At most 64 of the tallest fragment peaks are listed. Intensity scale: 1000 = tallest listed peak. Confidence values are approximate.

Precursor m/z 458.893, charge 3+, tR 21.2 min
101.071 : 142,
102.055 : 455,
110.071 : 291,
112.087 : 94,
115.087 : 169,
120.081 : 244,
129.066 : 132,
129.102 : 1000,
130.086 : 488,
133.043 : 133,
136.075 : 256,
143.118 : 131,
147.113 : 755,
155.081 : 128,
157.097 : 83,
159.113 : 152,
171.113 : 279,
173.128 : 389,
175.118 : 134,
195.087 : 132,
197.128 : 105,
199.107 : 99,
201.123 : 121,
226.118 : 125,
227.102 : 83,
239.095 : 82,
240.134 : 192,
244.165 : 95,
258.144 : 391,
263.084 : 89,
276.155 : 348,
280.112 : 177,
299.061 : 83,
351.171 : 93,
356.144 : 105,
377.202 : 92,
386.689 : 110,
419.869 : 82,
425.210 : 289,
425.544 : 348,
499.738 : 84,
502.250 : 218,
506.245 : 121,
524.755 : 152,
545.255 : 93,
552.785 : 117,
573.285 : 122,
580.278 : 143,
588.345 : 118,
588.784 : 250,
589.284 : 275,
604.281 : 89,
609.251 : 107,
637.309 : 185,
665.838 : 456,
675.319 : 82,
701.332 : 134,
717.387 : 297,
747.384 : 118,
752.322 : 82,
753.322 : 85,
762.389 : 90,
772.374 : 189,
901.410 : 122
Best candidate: TPQGRFDAPEEK (confident, 99%)
Modifications: none
Protein's organism: Sparus aurata
Neutral mass: 1373.657 Da
Order taken from the database: G4-D7, P9-E10
Assignments: 101.07 -> Imm-Q, 102.06 -> Imm-E, 112.09 -> Imm-R-NH3, 120.08 -> Imm-F, 129.10 -> y(1)-H2O, 130.09 -> y(1)-NH3, 147.11 -> y(1), 171.11 -> a(2), 199.11 -> b(2), 258.14 -> y(2)-H2O, 276.16 -> y(2), 356.14 -> int(PEE), 425.21 -> y(11)^3, 425.54 -> y(11)^3 13C, 502.25 -> y(4), 524.76 -> y(9)^2, 573.29 -> y(5), 588.78 -> y(10)^2, 589.28 -> y(10)^2 13C, 637.31 -> y(11)^2, 701.33 -> int(PQGRFD)

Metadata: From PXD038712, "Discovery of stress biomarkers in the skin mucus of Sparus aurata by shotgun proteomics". The biological material was derived from Sparus aurata. The peptides come from proteins digested with trypsin. Measured on Q Exactive.